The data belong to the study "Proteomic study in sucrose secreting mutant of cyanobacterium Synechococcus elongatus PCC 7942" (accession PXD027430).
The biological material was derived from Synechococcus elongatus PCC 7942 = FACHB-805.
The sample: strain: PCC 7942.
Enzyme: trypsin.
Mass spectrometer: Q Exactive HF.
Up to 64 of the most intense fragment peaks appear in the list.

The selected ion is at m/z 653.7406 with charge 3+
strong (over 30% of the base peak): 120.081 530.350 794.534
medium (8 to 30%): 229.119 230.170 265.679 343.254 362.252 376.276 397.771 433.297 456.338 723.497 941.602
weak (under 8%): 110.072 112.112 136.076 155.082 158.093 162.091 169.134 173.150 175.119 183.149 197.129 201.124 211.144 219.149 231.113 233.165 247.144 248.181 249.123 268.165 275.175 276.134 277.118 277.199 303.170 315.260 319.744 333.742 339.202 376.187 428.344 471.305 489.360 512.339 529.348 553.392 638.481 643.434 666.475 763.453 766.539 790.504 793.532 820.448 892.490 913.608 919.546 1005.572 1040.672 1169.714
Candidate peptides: {"[+229.1629]-IIPIGAFVEFLPGK[+229.1629]": 0.99}
Modified residues: a TMT 6/10/11-plex tag on the N-terminus and a TMT 6/10/11-plex tag on K14
Formula: C91[13C]8H157N17[15N]2O21
Theoretical neutral mass: 1958.2011 Da
Intensity explained: 86%
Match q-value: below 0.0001
Stretches of unproven order: none
Fragment annotation: 120.081 F immonium, 155.082 internal-PG, 183.149 internal-IP-CO, 201.124 internal-VE-CO, 211.144 internal-IP, 219.149 internal-FV-CO, 229.119 internal-VE, 230.170 cleaved tag, 247.144 internal-FV, 249.123 internal-EF-CO, 265.679 y3 2+, 268.165 internal-PIG, 276.134 internal-GAF, 277.118 internal-EF, 315.260 a1, 339.202 internal-PIGA, 343.254 b1, 376.187 internal-FVE, 376.276 y1, 428.344 a2, 433.297 y2, 456.338 b2, 512.339 y3-H2O, 530.350 y3, 553.392 b3, 638.481 a4, 643.434 y4, 666.475 b4, 723.497 b5, 766.539 a6, 790.504 y5, 794.534 b6, 913.608 a7, 919.546 y6, 941.602 b7, 1040.672 b8, 1169.714 b9